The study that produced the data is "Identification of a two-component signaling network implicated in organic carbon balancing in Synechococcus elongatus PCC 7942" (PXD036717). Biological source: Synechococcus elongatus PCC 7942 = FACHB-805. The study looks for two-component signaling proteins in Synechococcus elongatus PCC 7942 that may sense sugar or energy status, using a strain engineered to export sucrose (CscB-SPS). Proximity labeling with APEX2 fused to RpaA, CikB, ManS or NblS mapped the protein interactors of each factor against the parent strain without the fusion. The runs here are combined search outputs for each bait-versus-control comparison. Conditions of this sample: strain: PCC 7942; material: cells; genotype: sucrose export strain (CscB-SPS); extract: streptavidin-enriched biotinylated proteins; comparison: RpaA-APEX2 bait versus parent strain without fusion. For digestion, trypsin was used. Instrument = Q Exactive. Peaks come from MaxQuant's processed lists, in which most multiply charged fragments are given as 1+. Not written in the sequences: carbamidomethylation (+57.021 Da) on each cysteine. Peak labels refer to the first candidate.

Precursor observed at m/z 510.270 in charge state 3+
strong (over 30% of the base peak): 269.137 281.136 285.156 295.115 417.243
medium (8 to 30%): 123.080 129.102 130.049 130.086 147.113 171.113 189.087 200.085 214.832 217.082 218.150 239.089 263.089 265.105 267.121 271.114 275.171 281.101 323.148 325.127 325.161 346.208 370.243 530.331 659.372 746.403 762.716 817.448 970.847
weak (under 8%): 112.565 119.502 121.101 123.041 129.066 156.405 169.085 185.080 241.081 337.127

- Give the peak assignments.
  - y1, 147.113
- y2, 218.150
- y3, 275.171
- y4, 346.208
- y5, 417.243
- y6, 530.331
- y7, 659.372
- y8, 746.403
- y9, 817.448
- b2, 171.113
- b3, 285.156
- y1-H2O, 129.102
- y1-NH3, 130.086

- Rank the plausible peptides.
  LGNLQEGASELAAGAK (confidence 99%)